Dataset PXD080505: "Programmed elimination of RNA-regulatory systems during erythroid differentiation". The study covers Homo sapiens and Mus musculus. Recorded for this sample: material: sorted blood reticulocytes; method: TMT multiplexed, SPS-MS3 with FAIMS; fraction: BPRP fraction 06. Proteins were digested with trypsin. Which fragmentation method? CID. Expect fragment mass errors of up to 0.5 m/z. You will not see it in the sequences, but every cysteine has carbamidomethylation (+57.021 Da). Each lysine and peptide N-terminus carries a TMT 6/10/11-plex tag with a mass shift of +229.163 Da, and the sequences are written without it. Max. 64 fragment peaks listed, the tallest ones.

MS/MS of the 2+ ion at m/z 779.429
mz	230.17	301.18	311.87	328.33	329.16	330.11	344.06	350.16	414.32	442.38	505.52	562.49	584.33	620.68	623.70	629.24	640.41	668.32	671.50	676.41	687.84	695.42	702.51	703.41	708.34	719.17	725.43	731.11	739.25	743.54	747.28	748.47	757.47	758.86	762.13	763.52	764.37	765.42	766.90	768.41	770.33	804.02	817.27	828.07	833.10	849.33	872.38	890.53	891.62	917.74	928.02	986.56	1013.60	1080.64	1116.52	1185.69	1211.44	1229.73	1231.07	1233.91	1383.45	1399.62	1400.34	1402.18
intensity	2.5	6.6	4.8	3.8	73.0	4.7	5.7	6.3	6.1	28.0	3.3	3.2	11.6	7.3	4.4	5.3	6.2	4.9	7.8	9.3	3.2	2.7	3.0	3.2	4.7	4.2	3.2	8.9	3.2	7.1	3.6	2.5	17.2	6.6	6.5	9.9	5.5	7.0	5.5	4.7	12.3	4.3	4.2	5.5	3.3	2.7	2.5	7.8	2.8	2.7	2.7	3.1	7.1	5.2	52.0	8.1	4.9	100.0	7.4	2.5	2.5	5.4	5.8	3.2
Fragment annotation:
mz,ion
329.16,y3
676.41,y6
890.53,y8
1116.52,y10
442.38,b2
668.32,b4
1013.60,b7
414.32,a2
640.41,a4
1229.73,y11 or b9
770.33,precursor-H2O++
891.62,y8 isotope
Sequence: VLPETLMTDGPR
Confidence in the match: 0.98
Mods: only the fixed ones
Bonds covered: 5 of 11
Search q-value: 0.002
Protein match: T-complex protein 11-like protein 2 (Tcp11l2, Q8K1H7)
Location: 315-326
Taxon: Mus musculus
Order not shown by the fragments: V1-L2, P3-E4, T5-L6, T8-D9, G10-R12